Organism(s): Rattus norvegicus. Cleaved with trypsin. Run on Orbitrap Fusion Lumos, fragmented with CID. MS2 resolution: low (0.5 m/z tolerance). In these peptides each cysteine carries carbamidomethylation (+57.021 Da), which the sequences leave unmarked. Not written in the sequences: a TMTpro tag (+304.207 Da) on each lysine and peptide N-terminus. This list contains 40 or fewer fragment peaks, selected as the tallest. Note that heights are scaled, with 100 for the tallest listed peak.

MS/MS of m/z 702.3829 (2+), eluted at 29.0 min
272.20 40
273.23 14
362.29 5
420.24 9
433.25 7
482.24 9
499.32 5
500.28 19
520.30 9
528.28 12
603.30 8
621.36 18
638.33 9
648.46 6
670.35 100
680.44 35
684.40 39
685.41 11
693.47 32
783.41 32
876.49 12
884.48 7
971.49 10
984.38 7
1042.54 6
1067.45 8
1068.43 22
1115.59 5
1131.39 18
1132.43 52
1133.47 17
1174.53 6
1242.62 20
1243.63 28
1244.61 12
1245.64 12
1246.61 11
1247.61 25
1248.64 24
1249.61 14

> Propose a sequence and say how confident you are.
* GASTPGTPAAGGR, probability 0.99

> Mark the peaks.
362.29 is b1, 433.25 is b2, 520.30 is b3, 528.28 is y6, 603.30 is b4-H2O, 621.36 is b4, 693.47 is parent-H2O++, 783.41 is y9, 876.49 is b7, 884.48 is y10, 971.49 is y11, 1042.54 is y12, 1115.59 is b10